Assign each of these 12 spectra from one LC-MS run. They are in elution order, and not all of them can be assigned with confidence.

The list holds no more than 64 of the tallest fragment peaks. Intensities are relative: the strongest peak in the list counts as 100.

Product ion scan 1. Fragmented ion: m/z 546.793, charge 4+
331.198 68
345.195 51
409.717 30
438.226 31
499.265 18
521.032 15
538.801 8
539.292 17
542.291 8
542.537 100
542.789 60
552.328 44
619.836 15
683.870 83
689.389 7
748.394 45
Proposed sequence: NLRPAHEGAATGERPARQPR [90%]
Peak labels:
345.195	b6(2+)
409.717	b7(2+)
438.226	b8(2+)
499.265	y14(3+)
542.291	p-H2O(4+)
542.537	p-NH3(4+)
542.789	p-NH3(4+) iso1
552.328	b5
619.836	y11(2+)
683.870	y13(2+)
689.389	b6
748.394	y14(2+)

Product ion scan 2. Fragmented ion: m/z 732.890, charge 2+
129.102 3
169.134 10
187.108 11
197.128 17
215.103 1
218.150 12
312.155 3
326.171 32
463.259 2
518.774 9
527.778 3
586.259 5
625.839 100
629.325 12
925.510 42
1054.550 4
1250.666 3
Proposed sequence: DVPVEPAKPAQDAK [90%]
Peak labels:
129.102	y1-H2O
169.134	internal VP-CO
187.108	a2
197.128	internal VP
215.103	b2
218.150	y2
312.155	b3
326.171	internal PVE
463.259	y9(2+)
518.774	y10-H2O(2+)
527.778	y10(2+)
625.839	y12(2+)
629.325	y6
925.510	y9
1054.550	y10
1250.666	y12

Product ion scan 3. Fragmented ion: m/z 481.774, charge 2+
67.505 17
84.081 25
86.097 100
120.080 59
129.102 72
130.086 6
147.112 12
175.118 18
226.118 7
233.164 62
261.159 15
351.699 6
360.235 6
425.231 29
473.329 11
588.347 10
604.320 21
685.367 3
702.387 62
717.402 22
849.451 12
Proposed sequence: LFNDLGKR [99%]
Peak labels:
84.081	imm(K-NH3)
86.097	imm(L/I)
120.080	imm(F)
175.118	y1
233.164	a2
261.159	b2
351.699	y6(2+)
360.235	y3
425.231	y7(2+)
588.347	y5
685.367	y6-NH3
702.387	y6
849.451	y7

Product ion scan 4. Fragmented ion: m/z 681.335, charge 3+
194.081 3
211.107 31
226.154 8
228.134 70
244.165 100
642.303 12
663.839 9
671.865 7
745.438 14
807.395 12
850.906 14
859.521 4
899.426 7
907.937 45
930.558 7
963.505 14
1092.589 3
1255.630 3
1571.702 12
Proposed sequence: VQNSGTEAYEGHQAINVPK [90%]
Peak labels:
211.107	b2-NH3
226.154	y2-H2O
228.134	b2
244.165	y2
663.839	y12(2+)
807.395	y15(2+)
850.906	y16(2+)
899.426	y17-NH3(2+)
907.937	y17(2+)
1092.589	y10
1255.630	y11

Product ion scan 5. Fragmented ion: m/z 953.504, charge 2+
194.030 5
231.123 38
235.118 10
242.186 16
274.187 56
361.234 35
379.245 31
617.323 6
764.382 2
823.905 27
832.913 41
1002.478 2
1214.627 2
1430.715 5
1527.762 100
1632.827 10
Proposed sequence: IKHPSEIVNVGDEVDVR [90%]
Peak labels:
235.118	internal HP
242.186	b2
274.187	y2
361.234	b3-H2O
379.245	b3
617.323	y5
764.382	y14(2+)
823.905	y15-H2O(2+)
832.913	y15(2+)
1002.478	y9
1214.627	y11
1430.715	y13
1527.762	y14
1632.827	b15

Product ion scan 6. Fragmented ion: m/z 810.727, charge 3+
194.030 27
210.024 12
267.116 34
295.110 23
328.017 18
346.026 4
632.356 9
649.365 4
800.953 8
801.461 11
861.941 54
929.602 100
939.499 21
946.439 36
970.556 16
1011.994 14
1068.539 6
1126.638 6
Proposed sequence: MYINADPEAGTAEKPGIGGPTGQR [60%]
Peak labels:
267.116	a2
295.110	b2
861.941	y18(2+)
939.499	y10
1011.994	y21(2+)
1068.539	y22(2+)

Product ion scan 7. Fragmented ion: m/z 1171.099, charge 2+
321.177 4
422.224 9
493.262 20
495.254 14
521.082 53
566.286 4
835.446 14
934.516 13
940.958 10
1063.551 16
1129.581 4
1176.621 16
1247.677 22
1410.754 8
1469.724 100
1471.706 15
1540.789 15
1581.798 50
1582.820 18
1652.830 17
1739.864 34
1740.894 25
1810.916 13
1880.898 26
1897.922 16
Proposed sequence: ATVTASASAGNYALEVTQLATSSK [99%]
Peak labels:
321.177	y3
422.224	y4
493.262	y5
835.446	y8
934.516	y9
940.958	y19-NH3(2+)
1063.551	y10
1176.621	y11
1247.677	y12
1410.754	y13
1581.798	y15
1652.830	y16
1739.864	y17
1810.916	y18
1880.898	y19-NH3
1897.922	y19

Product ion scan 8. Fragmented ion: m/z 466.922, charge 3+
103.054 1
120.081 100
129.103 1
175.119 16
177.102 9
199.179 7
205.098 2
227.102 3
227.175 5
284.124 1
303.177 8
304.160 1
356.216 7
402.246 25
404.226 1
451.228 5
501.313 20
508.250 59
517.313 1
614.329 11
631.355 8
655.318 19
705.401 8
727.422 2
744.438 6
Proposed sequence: KQFLNLFGFER [99%]
Peak labels:
120.081	b2-H2O(2+)
175.119	y1
177.102	internal FG-CO
205.098	internal FG
304.160	y2
404.226	b3
451.228	y3
508.250	y4
517.313	b4
614.329	b5-NH3
631.355	b5
655.318	y5
744.438	b6

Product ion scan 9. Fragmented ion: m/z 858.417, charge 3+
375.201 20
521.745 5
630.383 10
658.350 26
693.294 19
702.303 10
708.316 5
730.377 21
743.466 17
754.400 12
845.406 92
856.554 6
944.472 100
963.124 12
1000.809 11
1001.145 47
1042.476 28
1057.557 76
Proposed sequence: TYRYGIC(+57.02)GAMETLLVDQQVAER [90%]
Peak labels:
375.201	y3
521.745	b9(2+)
693.294	b12-H2O(2+)
702.303	b12(2+)
730.377	y6
754.400	b6
845.406	y7
944.472	y8
1042.476	b9
1057.557	y9

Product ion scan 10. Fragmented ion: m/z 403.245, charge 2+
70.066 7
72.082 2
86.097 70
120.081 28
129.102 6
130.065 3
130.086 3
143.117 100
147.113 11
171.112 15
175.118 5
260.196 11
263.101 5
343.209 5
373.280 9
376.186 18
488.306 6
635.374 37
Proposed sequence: GLFDLLK [99%]
Peak labels:
86.097	imm(L/I)
120.081	imm(F)
129.102	y1-H2O
130.086	y1-NH3
143.117	a2
147.113	y1
171.112	b2
260.196	y2
263.101	internal FD
373.280	y3
376.186	internal LFD
488.306	y4
635.374	y5

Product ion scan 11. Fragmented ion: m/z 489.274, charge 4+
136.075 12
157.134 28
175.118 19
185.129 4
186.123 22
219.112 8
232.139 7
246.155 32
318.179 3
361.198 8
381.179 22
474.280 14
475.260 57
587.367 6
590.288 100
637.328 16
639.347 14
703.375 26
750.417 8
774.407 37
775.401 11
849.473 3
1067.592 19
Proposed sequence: GKPPADALVFAIAIDSNVR [99%]
Peak labels:
157.134	internal AL-CO
175.118	y1
185.129	internal AL
186.123	b2
219.112	internal FA
318.179	internal VFA
381.179	internal PPAD
475.260	y4
590.288	y5
637.328	b7
703.375	y6
750.417	b8
774.407	y7
849.473	b9
1067.592	b11

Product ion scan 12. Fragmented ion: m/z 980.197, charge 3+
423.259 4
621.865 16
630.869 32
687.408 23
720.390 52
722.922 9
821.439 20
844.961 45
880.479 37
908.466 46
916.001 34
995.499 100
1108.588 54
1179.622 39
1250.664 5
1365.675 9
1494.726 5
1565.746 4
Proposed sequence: LAESHKPLVATLLAEDAALSSTPEAYLK [90%]
Peak labels:
423.259	y3
621.865	b12-H2O(2+)
630.869	b12(2+)
687.408	b13(2+)
720.390	y6
722.922	b14(2+)
821.439	y7
844.961	b16(2+)
880.479	b17(2+)
908.466	y8
916.001	b18(2+)
995.499	y9
1108.588	y10
1179.622	y11
1250.664	y12
1365.675	y13
1494.726	y14
1565.746	y15

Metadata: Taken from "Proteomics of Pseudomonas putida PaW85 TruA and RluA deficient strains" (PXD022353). Taxonomy: Pseudomonas putida KT2440. The sample: strain: PaW85 (KT2440 isogenic); material: whole cells; genotype: truA deletion; medium: M9 glucose + casamino acids; time: mid-log phase. The proteins had been digested by trypsin. The peptides were measured on LTQ Orbitrap XL.